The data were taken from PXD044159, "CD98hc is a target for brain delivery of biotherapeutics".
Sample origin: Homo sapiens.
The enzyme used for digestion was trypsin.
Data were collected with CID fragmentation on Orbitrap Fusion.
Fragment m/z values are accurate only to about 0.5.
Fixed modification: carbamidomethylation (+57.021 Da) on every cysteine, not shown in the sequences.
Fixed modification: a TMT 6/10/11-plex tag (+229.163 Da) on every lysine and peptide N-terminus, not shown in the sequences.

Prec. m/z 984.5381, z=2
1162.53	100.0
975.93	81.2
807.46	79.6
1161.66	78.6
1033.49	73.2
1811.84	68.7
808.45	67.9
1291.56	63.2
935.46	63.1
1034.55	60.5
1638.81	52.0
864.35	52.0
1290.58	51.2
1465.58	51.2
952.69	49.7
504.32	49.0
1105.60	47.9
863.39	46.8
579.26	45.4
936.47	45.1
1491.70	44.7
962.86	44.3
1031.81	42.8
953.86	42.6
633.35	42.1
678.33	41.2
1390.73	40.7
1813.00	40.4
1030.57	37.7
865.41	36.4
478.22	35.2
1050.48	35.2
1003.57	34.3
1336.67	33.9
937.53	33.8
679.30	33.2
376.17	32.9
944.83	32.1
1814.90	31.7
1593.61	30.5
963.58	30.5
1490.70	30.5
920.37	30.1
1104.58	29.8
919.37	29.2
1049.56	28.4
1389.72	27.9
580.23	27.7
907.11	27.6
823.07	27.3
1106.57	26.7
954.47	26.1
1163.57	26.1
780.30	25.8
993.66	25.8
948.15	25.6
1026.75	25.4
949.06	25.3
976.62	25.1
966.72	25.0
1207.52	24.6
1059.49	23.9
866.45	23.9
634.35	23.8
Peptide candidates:
* TFTVEGAGLTEEQK, 0.99
Elemental formula: C81[13C]8H144N18[15N]2O29
Monoisotopic mass: 1967.0617 Da
Mass error: -0.0 ppm
Cleavages seen: 11 of 13
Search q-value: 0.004
Protein: Protein-glutamine gamma-glutamyltransferase 2 (TGM2, P21980)
Residues: 621-634
Taxon: Homo sapiens
Measured neutral mass: 1967.062 Da
Residues whose order the peaks leave open: T1-F2, T10-E11
Peak identities:
376.17 → y(1)
478.22 → b(2)
504.32 → y(2)
579.26 → b(3)
633.35 → y(3)
678.33 → b(4)
807.46 → b(5)
863.39 → y(5)
864.35 → b(6)
865.41 → b(6) isotope
935.46 → b(7)
936.47 → b(7) isotope
976.62 → y(6)
1033.49 → y(7)
1034.55 → y(7) isotope
1104.58 → y(8)
1105.60 → b(9)
1106.57 → b(9) isotope
1161.66 → y(9)
1290.58 → y(10)
1389.72 → y(11)
1490.70 → y(12)